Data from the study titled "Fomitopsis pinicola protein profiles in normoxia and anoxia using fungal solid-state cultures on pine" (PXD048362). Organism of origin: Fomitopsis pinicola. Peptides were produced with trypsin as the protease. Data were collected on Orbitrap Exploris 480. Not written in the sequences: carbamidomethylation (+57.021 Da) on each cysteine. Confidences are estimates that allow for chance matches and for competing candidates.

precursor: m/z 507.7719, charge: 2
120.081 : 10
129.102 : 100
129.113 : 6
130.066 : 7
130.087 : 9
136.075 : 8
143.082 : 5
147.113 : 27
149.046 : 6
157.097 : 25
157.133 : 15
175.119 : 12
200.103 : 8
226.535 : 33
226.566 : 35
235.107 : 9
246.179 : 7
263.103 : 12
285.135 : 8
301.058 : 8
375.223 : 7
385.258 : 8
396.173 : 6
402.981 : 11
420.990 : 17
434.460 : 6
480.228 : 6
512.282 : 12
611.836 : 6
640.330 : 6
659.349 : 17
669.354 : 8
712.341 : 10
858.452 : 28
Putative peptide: GVAQFHLDK - high
Share of listed intensity explained: 50%; Bonds covered: 5 of 8; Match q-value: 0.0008; Order not shown by the fragments: G1-V2, A3-Q4, L7-D8
Assignments: 129.102: a2; 858.452: y7; 147.113: y1; 157.097: b2; 659.349: y5; 512.282: y4; 120.081: immonium F; 130.087: y1-NH3; 200.103: AQ internal; 285.135: FH internal; 375.223: y3